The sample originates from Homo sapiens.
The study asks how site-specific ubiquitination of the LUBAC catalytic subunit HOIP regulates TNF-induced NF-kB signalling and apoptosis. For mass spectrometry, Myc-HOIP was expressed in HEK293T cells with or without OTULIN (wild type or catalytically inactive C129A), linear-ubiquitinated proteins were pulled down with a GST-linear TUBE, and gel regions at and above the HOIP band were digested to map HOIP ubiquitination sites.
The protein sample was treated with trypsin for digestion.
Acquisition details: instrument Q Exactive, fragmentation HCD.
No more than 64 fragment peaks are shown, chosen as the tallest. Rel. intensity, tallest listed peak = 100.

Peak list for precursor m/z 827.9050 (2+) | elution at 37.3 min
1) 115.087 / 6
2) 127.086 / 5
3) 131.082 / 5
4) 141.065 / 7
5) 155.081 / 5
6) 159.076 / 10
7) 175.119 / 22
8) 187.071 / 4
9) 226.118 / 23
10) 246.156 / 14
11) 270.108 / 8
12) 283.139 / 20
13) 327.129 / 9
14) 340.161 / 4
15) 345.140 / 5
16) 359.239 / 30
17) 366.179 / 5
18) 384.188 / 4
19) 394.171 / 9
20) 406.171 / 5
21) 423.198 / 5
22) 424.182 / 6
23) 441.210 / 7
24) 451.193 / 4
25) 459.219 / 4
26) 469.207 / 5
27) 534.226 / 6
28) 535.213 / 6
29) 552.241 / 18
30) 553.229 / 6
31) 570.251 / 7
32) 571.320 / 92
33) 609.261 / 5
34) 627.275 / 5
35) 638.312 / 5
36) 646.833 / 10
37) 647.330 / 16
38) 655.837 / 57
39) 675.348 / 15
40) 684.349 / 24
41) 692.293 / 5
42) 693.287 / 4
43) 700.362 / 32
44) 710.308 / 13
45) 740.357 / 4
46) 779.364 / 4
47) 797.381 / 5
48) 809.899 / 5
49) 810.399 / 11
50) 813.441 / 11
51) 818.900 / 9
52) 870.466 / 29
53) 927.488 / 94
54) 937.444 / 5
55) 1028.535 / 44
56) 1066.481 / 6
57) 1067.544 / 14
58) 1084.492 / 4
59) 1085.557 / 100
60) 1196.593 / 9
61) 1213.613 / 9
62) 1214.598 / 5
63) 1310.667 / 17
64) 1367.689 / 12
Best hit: GTEGPQGTGGLEPDLAR (confidence 0.99)
Molecular formula: C68H111N21O27
Precursor mass error: -0.2 ppm
Matched intensity: 89%
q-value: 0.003
Protein: E3 ubiquitin-protein ligase RNF31 (RNF31, Q96EP0)
Location: 335-351
Taxon: Homo sapiens
Peptide ends: one end was not made by the enzyme
Order not shown by the fragments: G1-T2, P13-D14
Fragment ions: 1085.557 y11 | 927.488 y9 | 571.320 y5 | 655.837 y13^2 | 1028.535 y10 | 700.362 y6 | 359.239 y3 | 870.466 y8 | 684.349 y14^2 | 226.118 internal PQ | 175.119 y1 | 283.139 internal GPQ | 552.241 b6-H2O | 1310.667 y13 | 647.330 y13-NH3^2 | 675.348 y14-H2O^2 | 1067.544 y11-H2O | 246.156 y2 | 710.308 b8-H2O | 1367.689 y14 | 813.441 y7 | 646.833 y13-H2O^2 | 159.076 b2 | 1196.593 y12-NH3 | 327.129 b4-H2O | 818.900 precursor-H2O^2 | 1213.613 y12 | 270.108 b3-H2O | 570.251 b6 | 141.065 b2-H2O | 441.210 internal PQGTG | 1066.481 b12-H2O | 553.229 b6-NH3 | 424.182 b5-H2O | 937.444 b11-H2O | 155.081 internal GP | 345.140 b4 | 131.082 a2 | 609.261 b7-H2O | 127.086 internal GP-CO | 627.275 b7 | 740.357 y15-NH3^2 | 340.161 internal GPQG | 187.071 internal EG | 1084.492 b12 | 384.188 internal PQGT